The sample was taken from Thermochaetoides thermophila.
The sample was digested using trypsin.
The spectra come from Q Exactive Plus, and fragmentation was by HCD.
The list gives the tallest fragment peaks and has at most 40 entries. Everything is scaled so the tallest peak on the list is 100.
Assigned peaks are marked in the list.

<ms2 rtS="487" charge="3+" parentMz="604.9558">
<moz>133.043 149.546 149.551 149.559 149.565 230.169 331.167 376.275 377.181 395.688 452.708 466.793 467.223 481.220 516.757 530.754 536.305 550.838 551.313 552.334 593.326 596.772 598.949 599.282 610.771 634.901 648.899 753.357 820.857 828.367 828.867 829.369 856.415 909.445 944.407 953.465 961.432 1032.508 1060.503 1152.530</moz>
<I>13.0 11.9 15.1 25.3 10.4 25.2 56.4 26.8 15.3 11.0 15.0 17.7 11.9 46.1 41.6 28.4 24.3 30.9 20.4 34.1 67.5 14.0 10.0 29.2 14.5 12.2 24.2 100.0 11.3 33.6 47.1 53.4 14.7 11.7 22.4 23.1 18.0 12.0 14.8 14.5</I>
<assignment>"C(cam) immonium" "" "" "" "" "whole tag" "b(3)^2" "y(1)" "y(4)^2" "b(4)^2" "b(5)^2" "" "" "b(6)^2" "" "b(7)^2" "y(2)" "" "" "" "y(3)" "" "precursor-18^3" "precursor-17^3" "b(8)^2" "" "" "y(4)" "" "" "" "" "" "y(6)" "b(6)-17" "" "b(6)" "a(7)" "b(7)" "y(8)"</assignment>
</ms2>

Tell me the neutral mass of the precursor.
1811.846 Da, i.e. (m/z − 1.00728) × 3.

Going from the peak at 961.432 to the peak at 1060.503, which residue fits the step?
The interval measures 99.071 and matches valine (V), residue mass 99.068.

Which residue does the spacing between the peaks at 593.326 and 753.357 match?
Here the gap is 160.031, a match for cysteine (C) with carbamidomethylation with its residue mass of 160.031.

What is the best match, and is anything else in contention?
[+229.1629]-RC[+57.0215]DENGVC[+57.0215]GC[+57.0215]K[+229.1629] (prob. 99%)